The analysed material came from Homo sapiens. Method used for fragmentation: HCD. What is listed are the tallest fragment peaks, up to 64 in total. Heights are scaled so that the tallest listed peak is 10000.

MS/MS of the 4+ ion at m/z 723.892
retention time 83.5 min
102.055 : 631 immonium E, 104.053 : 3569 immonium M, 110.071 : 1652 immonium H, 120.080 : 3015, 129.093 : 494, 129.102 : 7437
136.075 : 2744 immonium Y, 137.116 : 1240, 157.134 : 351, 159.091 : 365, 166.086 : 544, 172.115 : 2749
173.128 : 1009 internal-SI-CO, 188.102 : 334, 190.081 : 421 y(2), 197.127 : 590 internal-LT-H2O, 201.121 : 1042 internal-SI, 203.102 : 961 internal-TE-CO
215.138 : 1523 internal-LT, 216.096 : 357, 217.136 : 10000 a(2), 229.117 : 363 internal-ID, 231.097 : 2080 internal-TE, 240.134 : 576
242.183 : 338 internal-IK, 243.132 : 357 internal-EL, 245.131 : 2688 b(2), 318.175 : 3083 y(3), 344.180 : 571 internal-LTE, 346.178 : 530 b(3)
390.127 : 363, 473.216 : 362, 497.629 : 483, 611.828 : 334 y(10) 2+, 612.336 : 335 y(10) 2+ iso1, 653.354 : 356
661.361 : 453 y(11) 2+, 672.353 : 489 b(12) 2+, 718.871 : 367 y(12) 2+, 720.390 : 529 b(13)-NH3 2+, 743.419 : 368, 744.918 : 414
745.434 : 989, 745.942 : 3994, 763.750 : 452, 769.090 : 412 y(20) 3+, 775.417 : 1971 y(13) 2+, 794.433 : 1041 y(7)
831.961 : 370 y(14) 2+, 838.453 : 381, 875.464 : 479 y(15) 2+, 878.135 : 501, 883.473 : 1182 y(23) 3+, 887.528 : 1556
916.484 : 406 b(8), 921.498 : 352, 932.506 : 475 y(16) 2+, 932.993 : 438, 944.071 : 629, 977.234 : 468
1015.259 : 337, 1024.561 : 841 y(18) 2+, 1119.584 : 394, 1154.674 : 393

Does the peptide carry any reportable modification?
The answer is no.

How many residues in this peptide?
25 amino acid residues.

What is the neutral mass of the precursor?
Result 2891.539 Da; calc: (m/z − 1.00728) × 4.

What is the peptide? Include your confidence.
MLTELEKALNSIIDVYHKYSLIKGN
Confidence: 99%

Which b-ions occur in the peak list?
b2, b3, b8 and b12.

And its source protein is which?
Protein S100-A8 (S100A8, P05109), residues 1 to 25.